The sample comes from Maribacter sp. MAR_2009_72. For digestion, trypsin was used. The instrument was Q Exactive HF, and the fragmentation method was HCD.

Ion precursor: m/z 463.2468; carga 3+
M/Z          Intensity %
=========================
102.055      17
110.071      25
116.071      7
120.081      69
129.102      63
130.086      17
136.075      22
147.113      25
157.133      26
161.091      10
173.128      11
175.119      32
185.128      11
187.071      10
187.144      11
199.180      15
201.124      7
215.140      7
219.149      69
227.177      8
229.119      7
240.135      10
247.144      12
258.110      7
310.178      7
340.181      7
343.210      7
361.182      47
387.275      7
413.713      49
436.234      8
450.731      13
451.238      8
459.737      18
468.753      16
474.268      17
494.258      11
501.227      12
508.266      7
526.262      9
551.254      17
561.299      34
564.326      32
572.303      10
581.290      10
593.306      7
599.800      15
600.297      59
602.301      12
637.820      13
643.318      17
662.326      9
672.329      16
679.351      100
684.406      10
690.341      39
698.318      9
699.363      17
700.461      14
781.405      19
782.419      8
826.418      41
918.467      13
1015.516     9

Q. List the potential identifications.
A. LADAVHTVSPSYK
Reliability: 99%
Alternative assignments: -

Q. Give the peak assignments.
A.
- 147.113: y1 +K
- 310.178: y2 +Y
- 494.258: y4 +PS
- 581.290: y5 +S
- 781.405: y7 +TV
- 918.467: y8 +H
- 459.737: y8(2+)
- 602.301: y11(2+) +DAV
- 637.820: y12(2+) +A
- 185.128: b2 +LA
- 129.102: y1-H2O
- 130.086: y1-NH3
- 450.731: y8-H2O(2+)
- 157.133: a2
- 110.071: imm H
- 136.075: imm Y

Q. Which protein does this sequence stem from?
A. starch synthase (SAMN05192540_1917, A0A1H4NCP3, Maribacter dokdonensis), residues 223 to 235 (not unique: other genes encoding it, 2).